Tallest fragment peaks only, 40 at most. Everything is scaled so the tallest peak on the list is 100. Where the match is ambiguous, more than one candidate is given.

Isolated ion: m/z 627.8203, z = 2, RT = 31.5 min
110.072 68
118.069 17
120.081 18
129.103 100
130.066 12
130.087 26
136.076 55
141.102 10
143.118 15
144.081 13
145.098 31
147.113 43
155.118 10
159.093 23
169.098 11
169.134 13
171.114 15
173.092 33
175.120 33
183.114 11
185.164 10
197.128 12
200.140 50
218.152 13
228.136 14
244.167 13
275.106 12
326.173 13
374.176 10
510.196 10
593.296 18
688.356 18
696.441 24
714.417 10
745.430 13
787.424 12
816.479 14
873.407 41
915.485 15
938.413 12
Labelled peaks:
- 110.072: immonium H
- 129.103: y1-H2O
- 130.087: y1-NH3
- 147.113: y1
- 200.140: y2-H2O
- 218.152: y2
- 510.196: b5
- 816.479: y8
- 938.413: b9
Best hit: DADHALLSDVAK
Confidence: strong
Formula: C53H87N15O20
Precursor mass error: +0.7 ppm
Share of listed intensity explained: 38%
Bonds covered: 5 of 11
Residues whose order the peaks leave open: D1-H4, L6-D9

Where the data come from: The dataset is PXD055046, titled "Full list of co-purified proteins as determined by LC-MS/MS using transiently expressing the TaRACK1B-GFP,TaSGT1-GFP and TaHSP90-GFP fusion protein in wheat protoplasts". The material is from Triticum aestivum. Recorded for this sample: material: protoplasts; genotype: transient expression of TaSGT1-GFP; treatment: bait TaSGT1-GFP; time: 16 h after transfection; extract: immunoprecipitation eluate. The protein sample was treated with trypsin for digestion. These are HCD spectra.